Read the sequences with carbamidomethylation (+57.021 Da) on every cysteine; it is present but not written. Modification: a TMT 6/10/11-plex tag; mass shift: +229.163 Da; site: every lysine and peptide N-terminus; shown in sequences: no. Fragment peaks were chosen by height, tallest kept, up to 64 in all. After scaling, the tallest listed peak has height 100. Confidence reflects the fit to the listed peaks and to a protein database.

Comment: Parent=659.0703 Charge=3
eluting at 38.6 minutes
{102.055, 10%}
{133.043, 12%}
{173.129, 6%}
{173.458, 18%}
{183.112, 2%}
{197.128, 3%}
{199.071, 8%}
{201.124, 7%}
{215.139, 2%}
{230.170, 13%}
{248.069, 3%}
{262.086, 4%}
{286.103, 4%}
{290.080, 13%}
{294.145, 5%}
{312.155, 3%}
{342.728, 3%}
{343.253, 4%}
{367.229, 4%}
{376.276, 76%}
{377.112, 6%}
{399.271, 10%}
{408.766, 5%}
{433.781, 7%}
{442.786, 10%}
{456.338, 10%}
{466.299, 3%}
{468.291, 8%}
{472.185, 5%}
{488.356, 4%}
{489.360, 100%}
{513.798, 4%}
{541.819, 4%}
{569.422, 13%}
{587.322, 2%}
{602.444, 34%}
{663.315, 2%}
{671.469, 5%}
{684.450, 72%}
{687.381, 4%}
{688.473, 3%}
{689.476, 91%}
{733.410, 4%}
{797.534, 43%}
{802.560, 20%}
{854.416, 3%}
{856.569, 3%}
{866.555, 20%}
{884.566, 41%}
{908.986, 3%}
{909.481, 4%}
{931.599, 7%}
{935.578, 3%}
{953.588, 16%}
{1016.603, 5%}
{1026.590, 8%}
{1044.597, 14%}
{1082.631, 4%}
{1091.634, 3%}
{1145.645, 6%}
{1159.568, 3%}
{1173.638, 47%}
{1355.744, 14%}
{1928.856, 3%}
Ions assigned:
* 102.055 = imm. E
* 133.043 = imm. C(cam)
* 173.129 = int. LS-CO
* 183.112 = int. LS-H2O
* 201.124 = int. LS
* 230.170 = cleaved tag
* 248.069 = int. SC
* 262.086 = int. CE-CO
* 290.080 = int. CE
* 343.253 = b1
* 376.276 = y1
* 377.112 = int. SCE
* 456.338 = b2
* 489.360 = y2
* 569.422 = b3
* 602.444 = y3
* 671.469 = y4-H2O
* 684.450 = b4
* 689.476 = y4
* 797.534 = b5
* 802.560 = y5
* 856.569 = a6
* 866.555 = b6-H2O
* 884.566 = b6
* 931.599 = y6
* 1016.603 = a7
* 1026.590 = b7-H2O
* 1044.597 = b7
* 1091.634 = y7
* 1145.645 = a8
* 1173.638 = b8
* 1355.744 = b10-H2O
Possible sequences:
- LLLDLSCEISLLK (0.99)
Monoisotopic mass: 1974.1841 Da; Error: +2.5 ppm; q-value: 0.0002; Taxon: Homo sapiens; Neutral mass: 1974.189 Da

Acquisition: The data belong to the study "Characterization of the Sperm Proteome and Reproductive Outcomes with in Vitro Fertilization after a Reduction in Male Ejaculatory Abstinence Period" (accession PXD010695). Origin (species): Homo sapiens. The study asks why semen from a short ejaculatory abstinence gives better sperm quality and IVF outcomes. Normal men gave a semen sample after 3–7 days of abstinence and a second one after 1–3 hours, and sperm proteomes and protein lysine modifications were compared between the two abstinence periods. The digest was prepared with trypsin. Spectra from Orbitrap Fusion, fragmentation method HCD.